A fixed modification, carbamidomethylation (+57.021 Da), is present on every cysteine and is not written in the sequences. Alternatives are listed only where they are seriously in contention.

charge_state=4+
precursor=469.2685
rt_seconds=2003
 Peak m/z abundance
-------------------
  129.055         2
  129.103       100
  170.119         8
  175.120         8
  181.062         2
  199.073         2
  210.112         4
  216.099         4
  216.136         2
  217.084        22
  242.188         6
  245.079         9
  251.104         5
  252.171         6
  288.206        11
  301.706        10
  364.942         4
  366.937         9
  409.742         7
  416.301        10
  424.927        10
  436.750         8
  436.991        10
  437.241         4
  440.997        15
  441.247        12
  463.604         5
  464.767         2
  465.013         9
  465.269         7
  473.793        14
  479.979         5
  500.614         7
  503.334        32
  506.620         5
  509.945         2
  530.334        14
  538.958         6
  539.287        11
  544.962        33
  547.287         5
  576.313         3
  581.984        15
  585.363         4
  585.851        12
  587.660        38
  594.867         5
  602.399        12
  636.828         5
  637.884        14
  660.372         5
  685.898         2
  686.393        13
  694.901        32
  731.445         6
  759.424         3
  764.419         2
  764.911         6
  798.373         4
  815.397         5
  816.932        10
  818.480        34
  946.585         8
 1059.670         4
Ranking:
  LKDENSQLKSEVSKLR, probability 99%
Modified residues: none
Error: +9.6 ppm
From protein: Hyaluronan mediated motility receptor (HMMR, O75330)
Residues: 644-659
Species: Homo sapiens
Residues whose order the peaks leave open: S6-Q7
Peak annotations:
175.12,y(1)
288.21,y(2)
416.30,y(3)
503.33,y(4)
252.17,y(4)++
602.40,y(5)
301.71,y(5)++
731.45,y(6)
818.48,y(7)
409.74,y(7)++
946.59,y(8)
473.79,y(8)++
1059.67,y(9)
530.33,y(9)++
637.88,y(11)++
694.90,y(12)++
463.60,y(12)+++
759.42,y(13)++
506.62,y(13)+++
816.93,y(14)++
544.96,y(14)+++
587.66,y(15)+++
441.00,y(15)++++
242.19,b(2)
815.40,b(7)
636.83,b(11)++
585.36,y(10)-H2O++
585.85,y(10)-NH3++
685.90,y(12)-H2O++
686.39,y(12)-NH3++
798.37,b(7)-NH3
464.77,parent-H2O++++
465.01,parent-NH3++++
199.07,int(SE-H2O)
216.10,int(SQ)
216.14,int(KS)
217.08,int(SE)
245.08,int(DE)
441.25,y(15)++++ isotope

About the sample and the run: Derived from Homo sapiens. Proteolysis was carried out with trypsin. Peptides were fragmented with HCD.